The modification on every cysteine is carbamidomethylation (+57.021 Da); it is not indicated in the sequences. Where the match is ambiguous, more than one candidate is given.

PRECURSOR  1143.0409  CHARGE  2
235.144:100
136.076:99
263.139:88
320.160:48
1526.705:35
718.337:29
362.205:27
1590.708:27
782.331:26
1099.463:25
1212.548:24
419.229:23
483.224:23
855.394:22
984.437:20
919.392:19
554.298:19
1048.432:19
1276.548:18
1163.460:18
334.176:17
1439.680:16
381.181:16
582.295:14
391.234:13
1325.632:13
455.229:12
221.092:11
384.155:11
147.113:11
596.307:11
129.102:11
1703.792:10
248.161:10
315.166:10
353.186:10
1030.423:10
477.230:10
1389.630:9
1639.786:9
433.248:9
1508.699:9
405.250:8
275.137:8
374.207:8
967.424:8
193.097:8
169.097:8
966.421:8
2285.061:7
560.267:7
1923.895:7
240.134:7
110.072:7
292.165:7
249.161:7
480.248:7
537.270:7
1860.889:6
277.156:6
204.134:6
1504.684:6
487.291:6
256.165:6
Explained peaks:
147.113 y1
248.161 y2
477.230 y4
782.331 y7
919.392 y8
1048.432 y9
1163.460 y10
1276.548 y11
1389.630 y12
1590.708 y14
1703.792 y15
263.139 b2
362.205 b3
419.229 b4
582.295 b5
1923.895 b17
129.102 y1-H2O
560.267 y5-CH4SO
718.337 y7-CH4SO
855.394 y8-CH4SO
984.437 y9-CH4SO
1030.423 y9-H2O
1099.463 y10-CH4SO
1212.548 y11-CH4SO
1325.632 y12-CH4SO
1439.680 y13-CH4SO
1526.705 y14-CH4SO
1639.786 y15-CH4SO
235.144 a2
391.234 a4
554.298 a5
193.097 int(GY-CO)
221.092 int(GY)
249.161 int(YL-CO)
256.165 int(VVG)
277.156 int(YL)
315.166 int(LSN)
320.160 int(VGY)
334.176 int(GYL)
433.248 int(VGYL)
110.072 immonium H
136.076 immonium Y
Interpretation: YVVGYLSNLLDEHGTM(ox)DNTK
Posterior probability: 0.99
Mods: oxidation on M16
Mass error: -0.4 ppm
Backbone bonds with an ion: 15 of 19
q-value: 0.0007
Precursor neutral mass: 2284.067 Da

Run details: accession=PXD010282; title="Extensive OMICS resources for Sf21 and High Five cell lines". Species in the dataset: Spodoptera frugiperda and Trichoplusia ni. Experimental condition: strain: Sf21; material: cells; extract: tryptic peptides, high pH reversed-phase prefractionated; method: MaxQuant Andromeda peak list, HCD FTMS. Cleavage enzyme: trypsin. These are deconvoluted peaks, so an ion of higher charge, the precursor included, can appear at its 1+ m/z.